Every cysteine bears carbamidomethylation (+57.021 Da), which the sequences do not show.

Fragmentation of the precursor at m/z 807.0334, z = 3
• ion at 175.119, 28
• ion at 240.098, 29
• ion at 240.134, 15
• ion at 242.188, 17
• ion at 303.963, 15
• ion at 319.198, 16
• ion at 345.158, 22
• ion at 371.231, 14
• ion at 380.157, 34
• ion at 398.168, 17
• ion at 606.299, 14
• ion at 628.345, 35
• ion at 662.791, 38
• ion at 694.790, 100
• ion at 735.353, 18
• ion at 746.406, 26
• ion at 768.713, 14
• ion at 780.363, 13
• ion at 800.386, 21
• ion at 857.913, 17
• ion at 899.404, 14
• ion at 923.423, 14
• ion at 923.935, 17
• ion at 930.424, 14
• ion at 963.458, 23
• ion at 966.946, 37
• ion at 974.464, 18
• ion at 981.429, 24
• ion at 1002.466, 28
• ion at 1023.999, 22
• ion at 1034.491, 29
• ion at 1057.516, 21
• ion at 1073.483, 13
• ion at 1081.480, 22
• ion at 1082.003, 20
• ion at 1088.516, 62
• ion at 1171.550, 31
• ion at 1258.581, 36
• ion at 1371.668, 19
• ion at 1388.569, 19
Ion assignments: 175.119 y1 +R, 606.299 y5, 735.353 y6 +E, 963.458 y8 +EV, 1034.491 y9 +A, 1171.550 y10 +H, 1258.581 y11 +S, 1371.668 y12 +L, 800.386 y14 2+ +VE, 857.913 y15 2+ +D, 923.423 y16 2+ +M, 966.946 y17 2+ +S, 1002.466 y18 2+ +A, 1081.480 y20 2+ +GT, 240.098 b2-H2O, 398.168 b4-H2O
First choice: EQGTASMDVELSHAEVEGSWTR
Match confidence: secure, 99%
Modifications: none | Molecular formula: C100H155N29O39S | Mass error: +1.1 ppm | Matched intensity: 39% | Bonds covered: 14 of 21 | Protein's organism: Mus musculus | Precursor neutral mass: 2418.078 Da | Order not fixed by the main ion series: E1-Q2, G3-T4, V9-E10, E15-V16, G18-T21

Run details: Source organism: Mus musculus. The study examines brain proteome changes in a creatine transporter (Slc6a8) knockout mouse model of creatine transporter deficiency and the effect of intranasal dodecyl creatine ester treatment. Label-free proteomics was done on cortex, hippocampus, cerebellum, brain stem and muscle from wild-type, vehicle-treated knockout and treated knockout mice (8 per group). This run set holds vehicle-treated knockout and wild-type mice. The digesting enzyme was trypsin. Precursors were fragmented using HCD; instrument: Q Exactive HF.